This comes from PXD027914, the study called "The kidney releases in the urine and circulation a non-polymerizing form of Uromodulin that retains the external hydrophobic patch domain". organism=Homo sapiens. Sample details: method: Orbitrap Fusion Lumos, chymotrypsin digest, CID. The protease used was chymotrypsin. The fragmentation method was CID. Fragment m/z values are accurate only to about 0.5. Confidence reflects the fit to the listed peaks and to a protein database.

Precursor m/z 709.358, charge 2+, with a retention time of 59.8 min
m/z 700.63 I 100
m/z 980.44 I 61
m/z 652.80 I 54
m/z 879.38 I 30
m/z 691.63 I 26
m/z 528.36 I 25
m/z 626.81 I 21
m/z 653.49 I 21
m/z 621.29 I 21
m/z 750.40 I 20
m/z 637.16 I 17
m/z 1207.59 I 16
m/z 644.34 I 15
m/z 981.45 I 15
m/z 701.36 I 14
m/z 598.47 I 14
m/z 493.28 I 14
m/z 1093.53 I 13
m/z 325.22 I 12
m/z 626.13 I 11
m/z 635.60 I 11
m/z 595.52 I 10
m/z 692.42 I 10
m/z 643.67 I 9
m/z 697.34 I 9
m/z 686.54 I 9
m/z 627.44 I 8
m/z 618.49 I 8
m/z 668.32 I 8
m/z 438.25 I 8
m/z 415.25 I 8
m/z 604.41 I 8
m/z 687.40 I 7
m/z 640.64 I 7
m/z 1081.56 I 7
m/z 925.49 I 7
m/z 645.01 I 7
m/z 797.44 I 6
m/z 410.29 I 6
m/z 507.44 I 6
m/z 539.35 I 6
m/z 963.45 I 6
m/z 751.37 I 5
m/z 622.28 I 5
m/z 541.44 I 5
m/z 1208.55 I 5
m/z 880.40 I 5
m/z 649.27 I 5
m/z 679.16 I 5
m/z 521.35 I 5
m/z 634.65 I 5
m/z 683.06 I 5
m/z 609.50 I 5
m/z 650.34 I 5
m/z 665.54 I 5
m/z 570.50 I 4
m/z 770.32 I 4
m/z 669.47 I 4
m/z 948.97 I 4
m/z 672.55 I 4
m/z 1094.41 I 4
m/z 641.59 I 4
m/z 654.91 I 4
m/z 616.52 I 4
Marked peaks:
mz,ion
493.28,y4
621.29,y5 +Q
750.40,y6 +E
879.38,y7 +E
980.44,y8 +T
1093.53,y9 +L
1207.59,y10 +N
604.41,y10²⁺
652.80,y11²⁺ +P
325.22,b3 +LPN
438.25,b4 +L
539.35,b5 +T
668.32,b6 +E
797.44,b7 +E
925.49,b8 +Q
1081.56,b9 +R
598.47,b10²⁺ +N
626.81,b11²⁺ +G
963.45,y8-NH3
521.35,b5-H2O
410.29,a4
700.63,precursor-H2O²⁺
622.28,y5 M+1
669.47,b6 M+1
751.37,y6 M+1
880.40,y7 M+1
981.45,y8 M+1
1094.41,y9 M+1
1208.55,y10 M+1
Rank 1: LPNLTEEQRNGF, probability 99%
Mods: none
Calculated mass: 1416.6997 Da
Matched intensity: 61%
Protein: Immunoglobulin G-binding protein A (spa, P38507)
Stretches of unproven order: none